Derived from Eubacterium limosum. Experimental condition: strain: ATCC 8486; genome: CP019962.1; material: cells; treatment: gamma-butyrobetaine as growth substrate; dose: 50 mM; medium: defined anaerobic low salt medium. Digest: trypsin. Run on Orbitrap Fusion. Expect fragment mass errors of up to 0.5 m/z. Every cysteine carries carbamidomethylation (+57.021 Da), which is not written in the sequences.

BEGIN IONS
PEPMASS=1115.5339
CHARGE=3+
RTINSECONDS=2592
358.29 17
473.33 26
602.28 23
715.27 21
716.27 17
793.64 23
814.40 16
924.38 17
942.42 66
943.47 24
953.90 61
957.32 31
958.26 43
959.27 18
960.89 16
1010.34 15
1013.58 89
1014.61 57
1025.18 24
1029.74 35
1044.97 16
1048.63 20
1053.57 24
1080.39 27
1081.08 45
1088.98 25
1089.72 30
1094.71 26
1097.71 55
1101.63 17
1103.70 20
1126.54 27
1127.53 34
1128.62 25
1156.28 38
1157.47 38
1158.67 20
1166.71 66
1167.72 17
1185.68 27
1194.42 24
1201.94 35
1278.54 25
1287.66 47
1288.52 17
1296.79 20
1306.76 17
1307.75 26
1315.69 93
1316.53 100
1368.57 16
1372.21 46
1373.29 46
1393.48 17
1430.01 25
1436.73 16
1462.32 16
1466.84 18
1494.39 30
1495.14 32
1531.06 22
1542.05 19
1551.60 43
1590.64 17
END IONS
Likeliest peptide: AIVEEN[+0.9840]NWAQMSDTSELEGIIAQVIEDNPK (0.50); else AIVEENN[+0.9840]WAQMSDTSELEGIIAQVIEDNPK (0.45)
From protein: Aspartyl/glutamyl-tRNA(Asn/Gln) amidotransferase subunit B (gatB, A0AAC9QV56)
Location: 403-432
Fragment matches (first sequence): 473.33 -> y4+, 602.28 -> y5+, 715.27 -> y6+, 814.40 -> y7+, 942.42 -> y8+, 1013.58 -> y9+, 1126.54 -> y10+, 1296.79 -> y12+, 1029.74 -> y19++, 1194.42 -> y22++, 1466.84 -> y26++, 1531.06 -> y27++, 957.32 -> b8+, 1156.28 -> b10+, 1590.64 -> b14+, 960.89 -> b17++, 1025.18 -> b18++, 1053.57 -> b19++, 1166.71 -> b21++, 1201.94 -> b22++, 1315.69 -> b24++, 1372.21 -> b25++, 1436.73 -> b26++, 1494.39 -> b27++, 1551.60 -> b28++, 924.38 -> y8-H2O+, 1185.68 -> y22-H2O++, 1010.34 -> b9-H2O+, 1306.76 -> b24-H2O++, 358.29 -> y3+ or y6++, 1278.54 -> y23-H2O++ or y12-H2O+, 1287.66 -> y23++ or b11+, 943.47 -> y8+ isotope, 1014.61 -> y9+ isotope